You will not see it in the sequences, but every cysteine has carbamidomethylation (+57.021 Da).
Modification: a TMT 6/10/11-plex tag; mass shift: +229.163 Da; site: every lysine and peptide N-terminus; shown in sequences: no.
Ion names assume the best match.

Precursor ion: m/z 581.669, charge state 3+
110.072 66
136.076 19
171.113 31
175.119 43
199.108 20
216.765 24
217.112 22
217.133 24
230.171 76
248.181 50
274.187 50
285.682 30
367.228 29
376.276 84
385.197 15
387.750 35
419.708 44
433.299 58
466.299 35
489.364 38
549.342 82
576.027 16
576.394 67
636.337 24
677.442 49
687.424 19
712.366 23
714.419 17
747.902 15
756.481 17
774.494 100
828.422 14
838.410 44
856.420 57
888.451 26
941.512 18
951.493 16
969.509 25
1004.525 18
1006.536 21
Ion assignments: 376.276 y1; 489.364 y2; 576.394 y3; 677.442 y4; 774.494 y5; 387.750 y5++; 367.228 b1; 466.299 b2; 712.366 b4; 385.197 b5++; 856.420 b6; 969.509 b7; 756.481 y5-H2O; 838.410 b6-H2O; 419.708 b6-H2O++; 951.493 b7-H2O; 828.422 a6; 941.512 a7; 171.113 internal PT-CO; 199.108 internal PT; 110.072 imm(H); 230.171 whole tag
Matches:
- HVMDGSLPTSLK (confidence 0.99)
Modifications: only the fixed ones
Theoretical neutral mass: 1741.9802 Da
Matched intensity: 62%
Bond coverage: 10 of 11
Residues the ladder does not order: M3-D4

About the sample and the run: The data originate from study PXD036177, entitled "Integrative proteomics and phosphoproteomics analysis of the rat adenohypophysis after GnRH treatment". Origin (species): Rattus norvegicus. Conditions of this sample: material: adenohypophysis; multiplexed conditions: negative control and GnRH (gonadorelin) treated. The digest was prepared with trypsin. Spectra from Q Exactive HF, fragmentation method HCD.